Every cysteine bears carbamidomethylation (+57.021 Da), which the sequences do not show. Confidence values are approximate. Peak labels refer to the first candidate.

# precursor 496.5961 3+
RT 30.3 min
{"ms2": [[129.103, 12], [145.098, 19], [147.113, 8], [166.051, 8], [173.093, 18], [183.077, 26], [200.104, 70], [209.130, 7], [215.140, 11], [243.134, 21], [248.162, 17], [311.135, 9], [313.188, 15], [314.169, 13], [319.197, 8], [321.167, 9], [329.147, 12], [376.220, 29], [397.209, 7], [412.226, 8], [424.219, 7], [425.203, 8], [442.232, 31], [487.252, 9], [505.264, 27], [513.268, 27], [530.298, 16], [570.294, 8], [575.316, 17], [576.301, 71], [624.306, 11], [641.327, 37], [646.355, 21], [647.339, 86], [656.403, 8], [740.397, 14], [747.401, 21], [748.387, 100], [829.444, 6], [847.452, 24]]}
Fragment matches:
129.10 → y1-H2O
145.10 → internal TA-CO
147.11 → y1
173.09 → internal TA
183.08 → b2-NH3
200.10 → b2
215.14 → internal LE-CO
243.13 → internal LE
248.16 → y2
311.14 → internal EAQ-H2O
313.19 → b3
319.20 → y3
329.15 → internal EAQ
376.22 → y4
424.22 → b4-H2O
425.20 → b4-NH3
442.23 → b4
487.25 → y5-H2O
505.26 → y5
513.27 → b5
576.30 → y6
624.31 → b6-NH3
641.33 → b6
647.34 → y7
740.40 → b7
748.39 → y8
829.44 → y9-H2O
847.45 → y9
Proposed peptides:
1) AQLEAQVTAAQ[+0.9840]GATK 0.99
PTMs: deamidation on Q11
Theoretical neutral mass: 1486.7627 Da
Backbone bonds with an ion: 13 of 14
From protein: Protein FAM9A (FAM9A, Q8IZU1)
Protein positions: 15-29
Neutral mass: 1486.766 Da

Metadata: Source organism: Homo sapiens. Digestion was done with trypsin. The method of fragmentation was HCD.